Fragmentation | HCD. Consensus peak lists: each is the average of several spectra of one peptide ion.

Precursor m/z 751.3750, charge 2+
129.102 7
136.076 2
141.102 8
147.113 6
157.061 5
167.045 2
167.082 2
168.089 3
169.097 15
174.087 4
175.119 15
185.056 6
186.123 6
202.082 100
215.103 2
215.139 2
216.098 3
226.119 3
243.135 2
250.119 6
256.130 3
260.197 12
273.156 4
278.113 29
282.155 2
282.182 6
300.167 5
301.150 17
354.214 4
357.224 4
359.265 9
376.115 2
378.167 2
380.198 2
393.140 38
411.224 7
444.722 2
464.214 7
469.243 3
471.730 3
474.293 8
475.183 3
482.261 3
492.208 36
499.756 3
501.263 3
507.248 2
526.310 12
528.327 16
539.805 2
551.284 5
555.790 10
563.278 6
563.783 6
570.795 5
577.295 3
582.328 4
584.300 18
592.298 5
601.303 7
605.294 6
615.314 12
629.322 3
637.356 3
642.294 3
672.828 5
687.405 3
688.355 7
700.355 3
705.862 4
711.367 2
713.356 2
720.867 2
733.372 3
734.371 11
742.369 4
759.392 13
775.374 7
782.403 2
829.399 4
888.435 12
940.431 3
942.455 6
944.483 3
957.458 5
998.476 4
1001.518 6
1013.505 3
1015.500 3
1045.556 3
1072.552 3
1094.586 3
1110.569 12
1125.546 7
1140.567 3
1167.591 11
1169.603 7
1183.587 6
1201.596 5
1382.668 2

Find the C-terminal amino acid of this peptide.
Arginine, R.

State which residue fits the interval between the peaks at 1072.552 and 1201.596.
Gap: 129.044 | Match: proline (P) with dioxidation | Residue mass: 129.043

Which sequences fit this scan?
SNVP[Dioxidation]ALEAC[Carbamidomethyl]PQKR, probability 0.99

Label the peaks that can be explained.
174.09,a2
175.12,y1
185.06,b2-NH3
202.08,b2
273.16,a3
301.15,b3
354.21,internal PQK
380.20,y6^2
444.72,y7^2
501.26,y8^2
528.33,y4
592.30,y10-H2O^2
601.30,y10^2
688.36,y5
742.37,precursor-H2O^2
759.39,y6
888.44,y7
1001.52,y8
1072.55,y9
1183.59,y10-H2O
1201.60,y10

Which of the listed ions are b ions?
b2 and b3.

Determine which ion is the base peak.
At m/z 202.082 the ion is b2, which denotes the first 2 residues (SN), charge 1+.

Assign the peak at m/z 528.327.
At m/z 528.327: y4, corresponding to the last 4 residues (PQKR), charge 1+.